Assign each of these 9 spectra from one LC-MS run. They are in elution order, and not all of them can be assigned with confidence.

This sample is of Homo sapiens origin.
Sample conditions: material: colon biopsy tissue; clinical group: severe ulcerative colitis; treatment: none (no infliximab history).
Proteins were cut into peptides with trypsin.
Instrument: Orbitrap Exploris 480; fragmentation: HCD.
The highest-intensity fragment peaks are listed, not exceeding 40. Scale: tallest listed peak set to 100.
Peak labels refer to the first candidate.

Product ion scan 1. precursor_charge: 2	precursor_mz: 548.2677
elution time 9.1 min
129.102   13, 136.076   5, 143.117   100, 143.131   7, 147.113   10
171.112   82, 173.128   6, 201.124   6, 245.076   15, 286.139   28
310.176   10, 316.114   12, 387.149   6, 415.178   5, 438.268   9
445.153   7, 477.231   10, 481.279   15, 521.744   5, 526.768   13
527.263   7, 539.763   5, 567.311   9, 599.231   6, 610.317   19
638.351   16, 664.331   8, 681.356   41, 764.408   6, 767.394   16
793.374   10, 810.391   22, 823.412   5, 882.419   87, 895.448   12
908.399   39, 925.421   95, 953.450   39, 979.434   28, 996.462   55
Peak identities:
| m/z | ion |
|---|---|
| 147.113 | y_1 |
| 310.176 | y_2 |
| 481.279 | y_3 |
| 610.317 | y_4 |
| 681.356 | y_5 |
| 810.391 | y_6 |
| 925.421 | y_7 |
| 996.462 | y_8 |
| 171.112 | b_2 |
| 286.139 | b_3 |
| 415.178 | b_4 |
| 129.102 | y_1-18 |
| 664.331 | y_5-17 |
| 793.374 | y_6-17 |
| 908.399 | y_7-17 |
| 979.434 | y_8-17 |
| 143.117 | a_2 |
| 539.763 | precursor-17^2 |
| 245.076 | internal DE |
| 316.114 | internal ADE |
| 387.149 | internal ADEA |
| 445.153 | internal DEAE |
| 136.076 | imm. Y |
Top hit: VADEAEK(carb)YK
ID confidence: highly likely
Modified residues: carbamylation on K7

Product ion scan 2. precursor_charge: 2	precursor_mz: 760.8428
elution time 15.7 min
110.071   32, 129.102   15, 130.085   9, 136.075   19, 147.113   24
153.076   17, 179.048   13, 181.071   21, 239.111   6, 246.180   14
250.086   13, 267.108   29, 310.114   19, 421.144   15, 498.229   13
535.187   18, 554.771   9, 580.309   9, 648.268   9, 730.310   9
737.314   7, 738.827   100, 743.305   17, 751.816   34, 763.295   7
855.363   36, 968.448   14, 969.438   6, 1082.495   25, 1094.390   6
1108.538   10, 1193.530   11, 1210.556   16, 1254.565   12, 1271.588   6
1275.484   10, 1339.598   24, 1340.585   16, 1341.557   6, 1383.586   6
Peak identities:
| m/z | ion |
|---|---|
| 179.048 | y_1 |
| 250.086 | y_2 |
| 855.363 | y_7 |
| 498.229 | b_9^2 |
| 1108.538 | b_10 |
| 554.771 | b_10^2 |
| 1271.588 | b_11 |
| 1254.565 | b_11-17 |
| 110.071 | imm. H |
| 136.075 | imm. Y |
Top hit: KDHADVSNQLYAC(cam)
ID confidence: highly likely
Modified residues: carbamidomethylation on C13

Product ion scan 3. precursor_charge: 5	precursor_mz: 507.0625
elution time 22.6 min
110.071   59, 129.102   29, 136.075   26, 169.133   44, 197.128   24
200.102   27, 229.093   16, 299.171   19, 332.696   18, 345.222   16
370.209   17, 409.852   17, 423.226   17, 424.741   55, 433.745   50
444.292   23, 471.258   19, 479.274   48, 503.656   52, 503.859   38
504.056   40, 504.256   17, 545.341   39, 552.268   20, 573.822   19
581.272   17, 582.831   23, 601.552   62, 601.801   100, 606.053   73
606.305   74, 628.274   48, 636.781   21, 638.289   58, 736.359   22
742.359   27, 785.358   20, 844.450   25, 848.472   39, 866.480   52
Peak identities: nothing assigned
Top hit: none found

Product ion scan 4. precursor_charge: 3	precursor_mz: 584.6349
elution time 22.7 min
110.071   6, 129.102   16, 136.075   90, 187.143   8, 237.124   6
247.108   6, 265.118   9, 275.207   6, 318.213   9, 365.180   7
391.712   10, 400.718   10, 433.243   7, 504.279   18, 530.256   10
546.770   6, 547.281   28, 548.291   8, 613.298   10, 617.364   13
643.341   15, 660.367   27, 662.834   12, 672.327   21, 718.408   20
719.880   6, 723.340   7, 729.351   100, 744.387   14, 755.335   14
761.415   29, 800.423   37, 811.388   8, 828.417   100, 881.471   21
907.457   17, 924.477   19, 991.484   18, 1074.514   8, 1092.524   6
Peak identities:
| m/z | ion |
|---|---|
| 318.213 | y_2 |
| 433.243 | y_3 |
| 547.281 | y_4 |
| 660.367 | y_5 |
| 761.415 | y_6 |
| 924.477 | y_7 |
| 672.327 | b_6 |
| 729.351 | b_7 |
| 365.180 | b_7^2 |
| 828.417 | b_8 |
| 991.484 | b_9 |
| 1092.524 | b_10 |
| 546.770 | b_10^2 |
| 129.102 | y_1-18 |
| 530.256 | y_4-17 |
| 643.341 | y_5-17 |
| 744.387 | y_6-17 |
| 907.457 | y_7-17 |
| 811.388 | b_8-17 |
| 1074.514 | b_10-18 |
| 800.423 | a_8 |
| 237.124 | internal YT-28 |
| 247.108 | internal YT-18 |
| 265.118 | internal YT |
| 136.075 | imm. Y |
Top hit: LRTEGDGVYTLNDK(carb)K
ID confidence: highly likely
Modified residues: carbamylation on K14

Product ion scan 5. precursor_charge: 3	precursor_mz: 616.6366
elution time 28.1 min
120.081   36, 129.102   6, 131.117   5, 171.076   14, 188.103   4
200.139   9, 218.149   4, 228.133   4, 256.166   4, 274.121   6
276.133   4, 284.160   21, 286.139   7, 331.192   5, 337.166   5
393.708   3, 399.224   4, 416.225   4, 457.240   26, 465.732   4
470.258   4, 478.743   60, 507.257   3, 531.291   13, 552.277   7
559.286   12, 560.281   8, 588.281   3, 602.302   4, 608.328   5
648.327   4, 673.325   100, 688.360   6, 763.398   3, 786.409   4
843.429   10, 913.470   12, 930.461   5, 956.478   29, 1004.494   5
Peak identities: nothing assigned
Top hit: unidentified

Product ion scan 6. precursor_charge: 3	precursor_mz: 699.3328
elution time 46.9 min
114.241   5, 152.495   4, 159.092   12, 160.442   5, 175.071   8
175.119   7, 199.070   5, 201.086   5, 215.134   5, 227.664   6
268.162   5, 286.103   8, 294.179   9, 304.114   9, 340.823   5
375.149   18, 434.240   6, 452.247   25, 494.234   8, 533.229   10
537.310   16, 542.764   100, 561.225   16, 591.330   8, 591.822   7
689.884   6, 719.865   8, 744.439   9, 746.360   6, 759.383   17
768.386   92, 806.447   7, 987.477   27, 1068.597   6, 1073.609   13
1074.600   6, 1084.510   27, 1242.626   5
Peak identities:
| m/z | ion |
|---|---|
| 175.119 | y_1 |
| 987.477 | y_9 |
| 494.234 | y_9^2 |
| 1084.510 | y_10 |
| 542.764 | y_10^2 |
| 719.865 | y_14^2 |
| 768.386 | y_15^2 |
| 175.071 | b_2 |
| 304.114 | b_3 |
| 375.149 | b_4 |
| 561.225 | b_5 |
| 759.383 | y_15-18^2 |
| 286.103 | b_3-18 |
| 533.229 | a_5 |
| 201.086 | internal EA |
| 294.179 | internal PPV |
| 452.247 | internal PPVGT |
| 159.092 | imm. W |
Top hit: SSEAWPPVGTPPSSESEPVR
ID confidence: highly likely
Modified residues: none

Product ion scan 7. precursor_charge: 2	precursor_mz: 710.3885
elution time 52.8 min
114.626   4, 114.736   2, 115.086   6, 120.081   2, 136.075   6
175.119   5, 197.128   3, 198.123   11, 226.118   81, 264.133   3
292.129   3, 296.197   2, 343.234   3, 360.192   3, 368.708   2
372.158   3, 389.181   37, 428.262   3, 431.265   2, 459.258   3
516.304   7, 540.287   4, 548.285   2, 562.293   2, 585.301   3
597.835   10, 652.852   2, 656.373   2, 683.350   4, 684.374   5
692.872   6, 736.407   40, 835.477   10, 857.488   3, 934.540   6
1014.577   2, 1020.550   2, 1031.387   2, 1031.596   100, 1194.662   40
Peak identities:
| m/z | ion |
|---|---|
| 175.119 | y_1 |
| 540.287 | y_4 |
| 736.407 | y_6 |
| 368.708 | y_6^2 |
| 835.477 | y_7 |
| 934.540 | y_8 |
| 1031.596 | y_9 |
| 516.304 | y_9^2 |
| 1194.662 | y_10 |
| 597.835 | y_10^2 |
| 226.118 | b_2 |
| 389.181 | b_3 |
| 585.301 | b_5 |
| 684.374 | b_6 |
| 360.192 | y_6-17^2 |
| 459.258 | y_8-17^2 |
| 1014.577 | y_9-17 |
| 652.852 | y_11-18^2 |
| 372.158 | b_3-17 |
| 198.123 | a_2 |
| 656.373 | a_6 |
| 197.128 | internal PV |
| 264.133 | internal QY-28 |
| 292.129 | internal QY |
| 296.197 | internal PVV |
| 562.293 | internal PVHLD |
| 136.075 | imm. Y |
Top hit: PQYPVVPVHLDR
ID confidence: almost certain
Modified residues: none

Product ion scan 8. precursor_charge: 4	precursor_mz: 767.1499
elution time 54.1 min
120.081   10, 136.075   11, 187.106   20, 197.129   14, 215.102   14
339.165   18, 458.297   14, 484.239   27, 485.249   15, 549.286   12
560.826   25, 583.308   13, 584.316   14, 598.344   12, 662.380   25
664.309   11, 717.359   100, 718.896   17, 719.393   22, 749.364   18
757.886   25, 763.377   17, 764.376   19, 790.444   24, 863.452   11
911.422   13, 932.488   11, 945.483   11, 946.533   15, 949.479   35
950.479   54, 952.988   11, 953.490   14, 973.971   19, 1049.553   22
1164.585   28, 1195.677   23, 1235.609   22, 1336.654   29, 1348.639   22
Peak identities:
| m/z | ion |
|---|---|
| 458.297 | y_4 |
| 662.380 | y_6 |
| 790.444 | y_7 |
| 946.533 | y_9 |
| 215.102 | b_2 |
| 757.886 | b_14^2 |
| 187.106 | a_2 |
| 120.081 | imm. F |
| 136.075 | imm. Y |
Top hit: DVVK(carb)VGAVDADKHHSLGGQYGVQGFPTIK
ID confidence: less likely
Lower-ranked matches: DVVKVGAVDADK(carb)HHSLGGQYGVQGFPTIK (less likely)
Same sequence; the site is what is uncertain.

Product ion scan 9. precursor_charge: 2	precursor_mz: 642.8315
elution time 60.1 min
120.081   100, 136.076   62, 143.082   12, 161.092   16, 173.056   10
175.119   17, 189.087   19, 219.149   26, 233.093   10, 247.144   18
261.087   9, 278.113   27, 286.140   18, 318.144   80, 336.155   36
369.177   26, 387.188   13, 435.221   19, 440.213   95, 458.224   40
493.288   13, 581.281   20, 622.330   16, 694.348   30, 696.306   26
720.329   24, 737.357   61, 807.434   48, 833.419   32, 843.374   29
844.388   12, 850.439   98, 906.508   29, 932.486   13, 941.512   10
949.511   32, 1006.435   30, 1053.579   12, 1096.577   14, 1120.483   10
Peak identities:
| m/z | ion |
|---|---|
| 175.119 | y_1 |
| 493.288 | y_3 |
| 622.330 | y_4 |
| 737.357 | y_5 |
| 850.439 | y_6 |
| 949.511 | y_7 |
| 1096.577 | y_8 |
| 189.087 | b_2 |
| 336.155 | b_3 |
| 435.221 | b_4 |
| 720.329 | y_5-17 |
| 833.419 | y_6-17 |
| 932.486 | y_7-17 |
| 318.144 | b_3-18 |
| 161.092 | a_2 |
| 219.149 | internal FV-28 |
| 247.144 | internal FV |
| 120.081 | imm. F |
Top hit: STFVLDEFK(carb)R
ID confidence: highly likely
Modified residues: carbamylation on K9